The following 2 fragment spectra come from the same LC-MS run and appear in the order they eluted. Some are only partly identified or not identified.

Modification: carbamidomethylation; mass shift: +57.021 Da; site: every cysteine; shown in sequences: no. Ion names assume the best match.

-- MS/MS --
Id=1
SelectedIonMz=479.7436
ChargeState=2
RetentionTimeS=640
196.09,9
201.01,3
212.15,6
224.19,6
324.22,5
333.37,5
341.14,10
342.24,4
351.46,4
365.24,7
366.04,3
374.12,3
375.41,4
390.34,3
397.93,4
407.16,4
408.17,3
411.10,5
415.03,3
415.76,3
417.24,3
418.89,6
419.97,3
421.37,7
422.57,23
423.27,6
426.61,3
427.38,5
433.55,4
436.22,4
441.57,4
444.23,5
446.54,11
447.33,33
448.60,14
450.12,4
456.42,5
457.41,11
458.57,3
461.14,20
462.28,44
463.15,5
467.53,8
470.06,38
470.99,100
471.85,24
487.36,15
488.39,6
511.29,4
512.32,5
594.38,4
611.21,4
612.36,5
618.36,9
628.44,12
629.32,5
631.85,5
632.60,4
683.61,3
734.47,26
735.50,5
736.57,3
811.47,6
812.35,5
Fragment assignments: 390.34 y3 +SRK, 487.36 y4 +P, 618.36 y5 +M, 212.15 b2 +NP, 341.14 b3 +E, 324.22 b3-NH3, 444.23 a4, 470.99 prec-H2O(2+), 488.39 y4+i
Putative IDs:
* NPEMPSRK (prob. 80%)

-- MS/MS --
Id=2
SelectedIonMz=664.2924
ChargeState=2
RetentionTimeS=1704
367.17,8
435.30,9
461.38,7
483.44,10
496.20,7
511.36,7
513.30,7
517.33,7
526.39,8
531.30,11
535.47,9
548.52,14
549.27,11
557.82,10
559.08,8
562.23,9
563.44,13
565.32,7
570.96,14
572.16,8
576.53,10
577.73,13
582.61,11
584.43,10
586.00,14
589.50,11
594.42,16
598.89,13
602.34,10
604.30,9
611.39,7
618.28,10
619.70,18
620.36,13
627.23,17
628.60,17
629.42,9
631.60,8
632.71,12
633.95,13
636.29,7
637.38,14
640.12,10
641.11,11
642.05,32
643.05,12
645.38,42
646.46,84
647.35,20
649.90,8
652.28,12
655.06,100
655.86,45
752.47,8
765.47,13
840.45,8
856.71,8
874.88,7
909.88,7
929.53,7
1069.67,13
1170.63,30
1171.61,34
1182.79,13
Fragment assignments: none
Putative IDs: unassigned

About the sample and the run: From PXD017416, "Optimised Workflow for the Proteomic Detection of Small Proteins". In terms of species, the sample is from Bacillus subtilis subsp. subtilis str. 168. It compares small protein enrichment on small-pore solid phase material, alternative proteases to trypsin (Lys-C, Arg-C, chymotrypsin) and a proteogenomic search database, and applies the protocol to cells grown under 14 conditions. Experimental condition: strain: 168 trp+; material: cells (intracellular proteins); extract: Lys-C digest; method: LTQ Orbitrap Elite, CID. The digesting enzyme was trypsin. Precursors were fragmented using CID. Fragment masses are of low resolution, good to about 0.5 m/z.